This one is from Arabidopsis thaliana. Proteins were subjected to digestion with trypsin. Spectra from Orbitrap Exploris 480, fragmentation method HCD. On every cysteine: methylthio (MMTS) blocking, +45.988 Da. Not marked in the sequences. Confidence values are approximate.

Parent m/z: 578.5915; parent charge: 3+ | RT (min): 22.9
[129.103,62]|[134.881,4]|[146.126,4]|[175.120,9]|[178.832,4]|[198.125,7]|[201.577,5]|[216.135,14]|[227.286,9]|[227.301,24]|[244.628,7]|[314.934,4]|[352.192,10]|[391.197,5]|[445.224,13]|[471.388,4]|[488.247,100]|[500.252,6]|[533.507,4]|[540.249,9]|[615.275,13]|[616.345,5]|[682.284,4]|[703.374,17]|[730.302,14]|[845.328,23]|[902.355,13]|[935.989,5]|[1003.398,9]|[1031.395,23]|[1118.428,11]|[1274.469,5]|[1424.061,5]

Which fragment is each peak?
175.12 [y1], 391.20 [y3], 488.25 [y4], 244.63 [y4(2+)], 616.35 [y5], 703.37 [y6], 352.19 [y6(2+)], 445.22 [y8(2+)], 682.28 [y12(2+)], 540.25 [y14(3+)], 500.25 [b4], 615.28 [b5], 730.30 [b6], 845.33 [b7], 902.36 [b8], 1031.40 [b9], 1118.43 [b10], 1003.40 [a9], 198.13 [int. SK-H2O], 216.14 [int. SK]

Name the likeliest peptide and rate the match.
DRVEDDDGESKPSER
Assignment confidence: secure, 99%
Other contenders: none close